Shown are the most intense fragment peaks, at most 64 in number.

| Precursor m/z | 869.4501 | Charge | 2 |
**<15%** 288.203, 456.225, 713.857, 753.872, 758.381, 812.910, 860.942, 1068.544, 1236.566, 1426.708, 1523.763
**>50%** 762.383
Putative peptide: ITPPFNPNVSGPNDLR (90%)
Theoretical neutral mass: 1736.8846 Da
Precursor error: +0.6 ppm
Explained intensity: 98%
Precursor neutral mass: 1736.886 Da
Order not shown by the fragments: P4-N6, P7-V9, S10-D14, L15-R16
Fragment ions: 288.203 -> y(2), 758.381 -> y(7), 1068.544 -> y(10), 1426.708 -> y(13), 713.857 -> y(13)++, 1523.763 -> y(14), 762.383 -> y(14)++, 812.910 -> y(15)++, 753.872 -> y(14)-NH3++, 860.942 -> precursor-NH3++, 456.225 -> internal PPFN

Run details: Fragmentation | HCD. The peptides are synthetic standards.